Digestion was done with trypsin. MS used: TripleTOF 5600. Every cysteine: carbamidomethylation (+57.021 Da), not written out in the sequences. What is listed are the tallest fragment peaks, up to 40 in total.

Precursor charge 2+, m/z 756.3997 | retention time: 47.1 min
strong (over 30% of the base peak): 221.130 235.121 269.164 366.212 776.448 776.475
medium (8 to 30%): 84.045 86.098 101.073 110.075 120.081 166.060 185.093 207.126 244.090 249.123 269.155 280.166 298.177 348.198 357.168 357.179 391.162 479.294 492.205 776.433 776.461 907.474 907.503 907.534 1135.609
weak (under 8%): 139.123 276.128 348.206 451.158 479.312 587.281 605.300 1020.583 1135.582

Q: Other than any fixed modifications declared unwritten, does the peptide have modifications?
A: None.

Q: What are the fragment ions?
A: y3+ at 366.212, a2+ at 221.130, y2+ at 269.164, y7+ at 776.461, imm L/I at 86.098, imm F at 120.081, int QD at 244.090, y8+ at 907.503, b2+ at 249.123, int PSI at 298.177, y4+ at 479.294, b4+ at 492.205, int PSI-H2O at 280.166, imm Q-NH3 at 84.045, y3-H2O+ at 348.198, int FQD at 391.162, int PS at 185.093, y10+ at 1135.609, b5-H2O+ at 587.281, y9+ at 1020.583

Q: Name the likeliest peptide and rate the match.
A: TFQDLMPSILPHL [99%]

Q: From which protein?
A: Tellurium resistance protein TerD (SGL43_04854, A0ABN8V598), residues 180 to 192.

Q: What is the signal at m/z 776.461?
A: mz=776.461; ion=y7+; description=the last 7 residues (PSILPHL), charge 1+

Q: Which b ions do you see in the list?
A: b2 and b4.

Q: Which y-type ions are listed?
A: y2, y3, y4, y7, y8, y9 and y10.